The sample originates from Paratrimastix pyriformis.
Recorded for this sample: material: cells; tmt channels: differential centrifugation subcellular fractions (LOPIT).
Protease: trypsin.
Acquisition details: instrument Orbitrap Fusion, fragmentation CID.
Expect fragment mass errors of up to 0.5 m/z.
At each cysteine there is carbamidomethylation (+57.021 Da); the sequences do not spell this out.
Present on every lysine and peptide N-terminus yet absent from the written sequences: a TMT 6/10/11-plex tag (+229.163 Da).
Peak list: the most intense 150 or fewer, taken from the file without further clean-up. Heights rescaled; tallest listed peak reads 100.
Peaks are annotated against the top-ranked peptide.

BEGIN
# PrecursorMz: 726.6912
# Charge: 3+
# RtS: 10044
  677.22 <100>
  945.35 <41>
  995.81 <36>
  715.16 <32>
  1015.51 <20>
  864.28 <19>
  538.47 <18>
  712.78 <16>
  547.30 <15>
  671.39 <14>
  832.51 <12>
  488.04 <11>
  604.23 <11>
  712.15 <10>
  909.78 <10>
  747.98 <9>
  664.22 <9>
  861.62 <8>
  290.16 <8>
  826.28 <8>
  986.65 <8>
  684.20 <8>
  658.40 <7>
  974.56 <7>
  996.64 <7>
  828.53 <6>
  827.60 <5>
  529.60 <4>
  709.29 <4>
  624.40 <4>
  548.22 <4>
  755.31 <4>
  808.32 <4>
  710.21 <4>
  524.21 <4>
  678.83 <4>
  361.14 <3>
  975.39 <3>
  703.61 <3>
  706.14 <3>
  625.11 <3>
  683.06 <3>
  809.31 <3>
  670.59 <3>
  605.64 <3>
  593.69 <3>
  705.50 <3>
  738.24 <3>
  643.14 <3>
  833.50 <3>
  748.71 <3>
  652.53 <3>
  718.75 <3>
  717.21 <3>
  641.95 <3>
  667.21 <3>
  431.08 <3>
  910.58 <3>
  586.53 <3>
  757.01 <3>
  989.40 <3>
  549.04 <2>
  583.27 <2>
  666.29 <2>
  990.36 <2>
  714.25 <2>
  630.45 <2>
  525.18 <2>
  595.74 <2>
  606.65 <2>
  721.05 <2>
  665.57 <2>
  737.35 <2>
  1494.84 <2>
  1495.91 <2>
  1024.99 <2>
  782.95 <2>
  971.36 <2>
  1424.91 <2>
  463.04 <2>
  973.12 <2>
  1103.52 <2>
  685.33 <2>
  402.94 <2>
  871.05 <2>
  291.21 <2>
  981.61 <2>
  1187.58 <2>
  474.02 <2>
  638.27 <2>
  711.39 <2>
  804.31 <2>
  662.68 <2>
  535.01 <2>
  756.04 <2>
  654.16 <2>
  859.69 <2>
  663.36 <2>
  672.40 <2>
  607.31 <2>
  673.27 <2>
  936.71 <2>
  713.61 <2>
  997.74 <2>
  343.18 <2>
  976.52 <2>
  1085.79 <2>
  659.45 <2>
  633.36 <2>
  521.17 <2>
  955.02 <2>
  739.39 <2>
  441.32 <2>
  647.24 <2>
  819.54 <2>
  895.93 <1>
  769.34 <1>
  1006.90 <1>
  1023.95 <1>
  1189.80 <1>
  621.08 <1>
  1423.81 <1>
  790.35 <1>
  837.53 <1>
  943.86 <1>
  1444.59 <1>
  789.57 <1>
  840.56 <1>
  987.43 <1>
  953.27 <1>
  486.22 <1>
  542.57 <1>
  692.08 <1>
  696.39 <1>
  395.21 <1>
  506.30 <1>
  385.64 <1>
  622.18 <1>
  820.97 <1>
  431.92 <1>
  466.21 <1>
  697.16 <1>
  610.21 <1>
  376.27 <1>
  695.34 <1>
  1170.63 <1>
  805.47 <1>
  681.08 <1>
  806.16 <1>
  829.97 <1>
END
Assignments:
mz,ion
290.16,y3+
361.14,y4+
524.21,y5+
684.20,y6+
755.31,y7+
826.28,y8+
989.40,y9+
1103.52,y10+
547.30,b3+
861.62,b6+
974.56,b7+
488.04,b7++
538.47,b8++
677.22,b10++
712.78,b11++
1494.84,b12+
747.98,b12++
909.78,b14++
945.35,b15++
995.81,b16++
666.29,y6-H2O+
737.35,y7-H2O+
808.32,y8-H2O+
986.65,b16-H2O++
548.22,b3+ isotope
685.33,y6+ isotope
975.39,b7+ isotope
1495.91,b12+ isotope
What it could be:
1. FGLPCGLTNYAACYATGL, 90%
PTMs: only the fixed ones; Monoisotopic mass: 2177.0488 Da; Precursor error: +1.3 ppm; Share of listed intensity explained: 48%; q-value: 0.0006; Organism: Paratrimastix pyriformis; Stretches of unproven order: F1-L3, P4-G6, G17-L18